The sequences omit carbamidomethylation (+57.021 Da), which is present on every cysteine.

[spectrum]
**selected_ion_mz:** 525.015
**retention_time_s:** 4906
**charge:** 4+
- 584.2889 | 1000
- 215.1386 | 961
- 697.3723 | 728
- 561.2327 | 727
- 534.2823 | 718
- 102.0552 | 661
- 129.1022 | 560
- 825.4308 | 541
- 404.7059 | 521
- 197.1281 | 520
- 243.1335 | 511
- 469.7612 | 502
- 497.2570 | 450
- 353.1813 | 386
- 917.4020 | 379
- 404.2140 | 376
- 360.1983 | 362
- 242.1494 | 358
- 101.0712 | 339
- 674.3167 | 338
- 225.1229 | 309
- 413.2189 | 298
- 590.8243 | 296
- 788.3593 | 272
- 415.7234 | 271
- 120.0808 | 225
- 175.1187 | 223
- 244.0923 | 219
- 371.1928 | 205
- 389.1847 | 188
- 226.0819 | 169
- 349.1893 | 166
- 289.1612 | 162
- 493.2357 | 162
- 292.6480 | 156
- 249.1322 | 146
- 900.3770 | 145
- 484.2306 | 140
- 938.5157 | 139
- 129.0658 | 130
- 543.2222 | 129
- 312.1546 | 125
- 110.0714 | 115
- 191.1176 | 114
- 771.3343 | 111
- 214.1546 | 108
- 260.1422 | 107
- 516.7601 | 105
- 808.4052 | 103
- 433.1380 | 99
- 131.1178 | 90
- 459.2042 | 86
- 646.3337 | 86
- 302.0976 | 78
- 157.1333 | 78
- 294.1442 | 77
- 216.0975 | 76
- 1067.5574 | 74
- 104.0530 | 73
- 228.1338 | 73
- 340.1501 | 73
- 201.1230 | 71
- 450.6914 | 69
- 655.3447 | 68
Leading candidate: KMEGDLNEIEIQLSHANR [very high]
Elemental formula: C87H145N27O31S
Cleavages seen: 15 of 17
Species: Homo sapiens
Marked peaks: 101.0712 Imm-Q, 102.0552 Imm-E, 104.0530 Imm-M, 110.0714 Imm-H, 175.1187 y1, 201.1230 int. LS, 214.1546 int. IQ-CO, 215.1386 int. EI-CO, 216.0975 int. NE-CO, 225.1229 int. EI-H2O, 226.0819 int. NE-H2O, 228.1338 int. LN, 242.1494 int. IQ, 243.1335 int. EI, 244.0923 int. NE, 249.1322 y4++, 260.1422 b2, 289.1612 y2, 292.6480 y5++, 302.0976 int. EGD, 349.1893 y6++, 353.1813 int. EIQ-H2O, 360.1983 y3, 371.1928 int. EIQ, 389.1847 b3, 404.2140 y7-H2O++, 404.7059 y7-NH3++, 413.2189 y7++, 433.1380 int. MEGD, 450.6914 b8-NH3++, 459.2042 b8++, 469.7612 y8++, 497.2570 y4, 534.2823 y9++, 543.2222 b5-H2O, 561.2327 b5, 584.2889 y5, 590.8243 y10++, 646.3337 y11-H2O++, 655.3447 y11++, 674.3167 b6, 697.3723 y6, 771.3343 b7-NH3, 788.3593 b7, 808.4052 y7-NH3, 825.4308 y7, 900.3770 b8-NH3, 917.4020 b8, 938.5157 y8, 1067.5574 y9

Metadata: Species: Homo sapiens. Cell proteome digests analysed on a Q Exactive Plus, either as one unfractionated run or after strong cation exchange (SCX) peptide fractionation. Sample conditions: method: strong cation exchange fractionation; extract: strong cation exchange peptide fraction; fraction: SCX fraction 5. The enzyme used for digestion was trypsin. The spectra were recorded with HCD fragmentation.